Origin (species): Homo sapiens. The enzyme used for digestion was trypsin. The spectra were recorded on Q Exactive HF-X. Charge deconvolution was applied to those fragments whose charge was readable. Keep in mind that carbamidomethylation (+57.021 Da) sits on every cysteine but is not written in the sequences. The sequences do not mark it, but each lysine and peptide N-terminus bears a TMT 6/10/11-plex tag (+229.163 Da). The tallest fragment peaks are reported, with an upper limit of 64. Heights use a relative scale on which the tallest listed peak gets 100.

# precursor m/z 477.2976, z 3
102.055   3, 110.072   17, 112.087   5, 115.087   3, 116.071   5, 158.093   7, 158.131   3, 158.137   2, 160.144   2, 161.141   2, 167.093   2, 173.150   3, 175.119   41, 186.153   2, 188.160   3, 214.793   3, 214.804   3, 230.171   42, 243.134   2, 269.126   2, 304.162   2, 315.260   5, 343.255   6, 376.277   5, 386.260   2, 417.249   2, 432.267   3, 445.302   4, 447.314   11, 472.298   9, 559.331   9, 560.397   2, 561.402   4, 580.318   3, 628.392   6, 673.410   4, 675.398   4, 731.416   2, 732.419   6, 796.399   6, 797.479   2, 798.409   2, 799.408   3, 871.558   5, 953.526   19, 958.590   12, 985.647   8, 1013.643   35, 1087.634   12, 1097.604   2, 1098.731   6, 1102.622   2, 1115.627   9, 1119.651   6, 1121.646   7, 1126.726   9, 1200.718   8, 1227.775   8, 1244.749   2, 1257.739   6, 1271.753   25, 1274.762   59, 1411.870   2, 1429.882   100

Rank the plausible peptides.
IESPKLER [secure]

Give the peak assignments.
175.119 y1 | 304.162 y2 | 417.249 y3 | 871.558 y5 | 958.590 y6 | 1087.634 y7 | 343.255 b1 | 472.298 b2 | 559.331 b3 | 1013.643 b5 | 1126.726 b6 | 628.392 b7++ | 158.093 y1-NH3 | 315.260 a1 | 985.647 a5 | 1098.731 a6 | 1429.882 prec | 102.055 E immonium | 112.087 R-NH3 immonium | 230.171 cleaved tag

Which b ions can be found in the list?
b1, b2, b3, b5, b6 and b7.

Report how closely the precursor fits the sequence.
The theoretical value, m/z 477.2975, yields a relative error of +0.3 ppm.